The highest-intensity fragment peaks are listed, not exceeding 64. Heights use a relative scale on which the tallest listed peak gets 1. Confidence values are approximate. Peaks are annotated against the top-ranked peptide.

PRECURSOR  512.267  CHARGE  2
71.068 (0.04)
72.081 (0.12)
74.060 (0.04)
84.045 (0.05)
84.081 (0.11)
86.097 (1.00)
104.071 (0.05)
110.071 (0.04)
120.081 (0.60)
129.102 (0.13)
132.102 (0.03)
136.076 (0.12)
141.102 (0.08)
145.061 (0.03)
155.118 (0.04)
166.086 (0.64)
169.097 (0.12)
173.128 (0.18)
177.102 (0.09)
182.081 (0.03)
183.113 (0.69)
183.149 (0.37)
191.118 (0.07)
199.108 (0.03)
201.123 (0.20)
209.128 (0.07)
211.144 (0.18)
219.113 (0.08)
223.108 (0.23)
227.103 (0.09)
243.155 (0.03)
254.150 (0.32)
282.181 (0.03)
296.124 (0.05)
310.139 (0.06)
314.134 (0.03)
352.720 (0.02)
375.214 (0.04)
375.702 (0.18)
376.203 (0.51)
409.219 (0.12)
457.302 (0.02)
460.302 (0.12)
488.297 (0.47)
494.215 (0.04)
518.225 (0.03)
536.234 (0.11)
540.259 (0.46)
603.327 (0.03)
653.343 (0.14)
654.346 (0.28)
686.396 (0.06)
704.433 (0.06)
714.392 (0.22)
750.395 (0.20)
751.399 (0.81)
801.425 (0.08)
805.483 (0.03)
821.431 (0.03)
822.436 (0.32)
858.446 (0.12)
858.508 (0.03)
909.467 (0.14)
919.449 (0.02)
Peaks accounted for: {"y1 +F": 166.086, "y2 +G": 223.108, "y3 +S": 310.139, "y5 +PE": 536.234, "b3 +RAF": 375.214, "b4 +L": 488.297, "b6 +PE": 714.392, "b7 +S": 801.425, "b8 +G": 858.446, "y5-H2O": 518.225, "a4": 460.302, "a6": 686.396, "PES-H2O internal": 296.124, "PES internal": 314.134, "imm. E-H2O": 84.045, "imm. L/I": 86.097, "imm. F": 120.081}
Match: RAFLPESGF
Match probability: 99%
Mods: none | Theoretical neutral mass: 1022.5185 Da | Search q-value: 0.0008 | Species: Homo sapiens | Order taken from the database: R1-F3, P5-E6

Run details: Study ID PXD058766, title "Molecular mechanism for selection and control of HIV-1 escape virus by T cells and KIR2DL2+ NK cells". Species listed for the study: Homo sapiens and Human immunodeficiency virus 1. Sample details: strain: CD4.221-C*12:02; material: B lymphoblastoid cells; treatment: HIV-1 NL4-3 PolV472A infection; genotype: virus Pol V472A mutant; time: 3 days post infection; extract: HLA class I peptides (W6/32 immunoprecipitation); fraction: odd fraction pool. The spectra come from peptides that were not subjected to protease digestion. The instrument in this experiment was Q Exactive HF.